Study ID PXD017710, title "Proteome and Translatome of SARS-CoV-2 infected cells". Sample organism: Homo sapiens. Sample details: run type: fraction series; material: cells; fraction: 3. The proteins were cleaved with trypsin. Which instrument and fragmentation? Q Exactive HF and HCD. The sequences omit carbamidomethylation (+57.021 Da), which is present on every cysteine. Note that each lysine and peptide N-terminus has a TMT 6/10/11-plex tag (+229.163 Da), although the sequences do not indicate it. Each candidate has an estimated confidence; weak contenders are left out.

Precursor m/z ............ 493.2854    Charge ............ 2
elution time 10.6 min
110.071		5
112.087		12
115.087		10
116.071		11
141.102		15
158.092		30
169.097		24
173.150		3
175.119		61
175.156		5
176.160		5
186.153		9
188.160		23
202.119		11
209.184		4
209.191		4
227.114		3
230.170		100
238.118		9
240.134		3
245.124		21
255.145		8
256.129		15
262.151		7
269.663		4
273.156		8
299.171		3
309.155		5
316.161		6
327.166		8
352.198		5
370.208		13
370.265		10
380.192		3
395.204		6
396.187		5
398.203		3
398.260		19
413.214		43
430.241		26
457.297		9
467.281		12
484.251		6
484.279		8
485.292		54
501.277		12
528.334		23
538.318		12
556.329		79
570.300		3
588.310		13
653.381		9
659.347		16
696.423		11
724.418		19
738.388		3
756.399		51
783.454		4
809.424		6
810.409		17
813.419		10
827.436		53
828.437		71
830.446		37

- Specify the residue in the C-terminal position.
  Arginine, R.

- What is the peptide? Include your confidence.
  PASAPASR (0.99)

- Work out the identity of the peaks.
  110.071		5 [none]
112.087		12 [imm. R-NH3]
115.087		10 [none]
116.071		11 [none]
141.102		15 [internal-AP-CO]
158.092		30 [y1-NH3]
169.097		24 [internal-AP]
173.150		3 [none]
175.119		61 [y1]
175.156		5 [none]
176.160		5 [none]
186.153		9 [none]
188.160		23 [none]
202.119		11 [none]
209.184		4 [none]
209.191		4 [none]
227.114		3 [none]
230.170		100 [whole tag]
238.118		9 [internal-SAP-H2O]
240.134		3 [internal-APA]
245.124		21 [y2-NH3]
255.145		8 [none]
256.129		15 [internal-SAP]
262.151		7 [y2]
269.663		4 [none]
273.156		8 [none]
299.171		3 [none]
309.155		5 [none]
316.161		6 [y3-NH3]
327.166		8 [internal-ASAP]
352.198		5 [none]
370.208		13 [none]
370.265		10 [a2]
380.192		3 [none]
395.204		6 [none]
396.187		5 [none]
398.203		3 [none]
398.260		19 [b2]
413.214		43 [y4-NH3]
430.241		26 [y4]
457.297		9 [a3]
467.281		12 [b3-H2O]
484.251		6 [y5-NH3]
484.279		8 [parent-H2O²⁺]
485.292		54 [b3]
501.277		12 [y5]
528.334		23 [a4]
538.318		12 [b4-H2O]
556.329		79 [b4]
570.300		3 [y6-H2O]
588.310		13 [y6]
653.381		9 [b5]
659.347		16 [y7]
696.423		11 [a6]
724.418		19 [b6]
738.388		3 [none]
756.399		51 [none]
783.454		4 [none]
809.424		6 [none]
810.409		17 [none]
813.419		10 [none]
827.436		53 [none]
828.437		71 [none]
830.446		37 [none]

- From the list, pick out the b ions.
  b2, b3, b4, b5 and b6.